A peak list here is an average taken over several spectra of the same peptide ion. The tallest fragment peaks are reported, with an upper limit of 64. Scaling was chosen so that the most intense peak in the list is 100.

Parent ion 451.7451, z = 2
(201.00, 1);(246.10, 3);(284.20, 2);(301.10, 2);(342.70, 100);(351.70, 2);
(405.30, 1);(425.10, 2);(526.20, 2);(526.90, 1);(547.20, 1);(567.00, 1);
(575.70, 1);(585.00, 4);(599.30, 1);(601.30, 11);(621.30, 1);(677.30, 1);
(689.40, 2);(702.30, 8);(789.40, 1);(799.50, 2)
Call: LSTPEEVK
Confidence: 98%
Also possible: none in contention
Mods: none
Elemental formula: C39H67N9O15
Calculated mass: 901.4757 Da
Share of listed intensity explained: 82%
Cleavages seen: 3 of 7
From protein: Respiratory supercomplex factor 2 homolog C1565.01 (rcf2, Q9P3B2)
Protein positions: 3-10
Species: Schizosaccharomyces pombe
Residues the ladder does not order: L1-S2, P4-E6, V7-K8
Ions assigned: y6-18^2+ = 342.70, y5 = 601.30, y6 = 702.30, y2 = 246.10, y6^2+ = 351.70

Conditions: The sample under study is from Schizosaccharomyces pombe. Tandem mass spectra were obtained by CID. Fragment masses are of low resolution, good to about 0.5 m/z.